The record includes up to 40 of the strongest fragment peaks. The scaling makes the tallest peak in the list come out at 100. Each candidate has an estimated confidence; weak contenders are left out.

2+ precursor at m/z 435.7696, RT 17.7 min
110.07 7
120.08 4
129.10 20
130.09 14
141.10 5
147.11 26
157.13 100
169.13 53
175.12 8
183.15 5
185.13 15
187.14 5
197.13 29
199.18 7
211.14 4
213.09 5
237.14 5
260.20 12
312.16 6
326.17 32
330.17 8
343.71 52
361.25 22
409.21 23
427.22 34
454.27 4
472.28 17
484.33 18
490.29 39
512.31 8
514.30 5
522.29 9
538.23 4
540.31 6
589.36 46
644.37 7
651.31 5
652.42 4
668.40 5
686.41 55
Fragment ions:
y1-H2O: 129.10
y1-NH3: 130.09
y1: 147.11
a2: 157.13
internal PV-CO: 169.13
internal LP-CO: 183.15
b2: 185.13
internal PV: 197.13
internal LP: 211.14
y4-NH3++: 237.14
y2: 260.20
internal VET-H2O: 312.16
internal PVE: 326.17
internal VET: 330.17
y6++: 343.71
y3: 361.25
internal PVET: 427.22
y4-H2O: 472.28
y4: 490.29
internal PVETL: 540.31
y5: 589.36
y6-H2O: 668.40
y6: 686.41
Rank 1: ALPVETLK (prob. 0.99)
Mods: none | Calculated monoisotopic mass: 869.5222 Da | Mass error: +2.8 ppm | Explained intensity: 82% | Backbone bonds with an ion: 6 of 7 | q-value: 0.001

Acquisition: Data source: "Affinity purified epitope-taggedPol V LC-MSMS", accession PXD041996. organism=Arabidopsis thaliana. Conditions of this sample: strain: T87 cell line; material: cultured cells; genotype: stably expressing 3xFLAG-10xHis-NRPE1 and GFP; extract: anti-FLAG affinity purified Pol V complex; medium: JPL3 medium. Digestion enzyme: trypsin. The mass spectrometer used was Q Exactive, with HCD as the fragmentation method.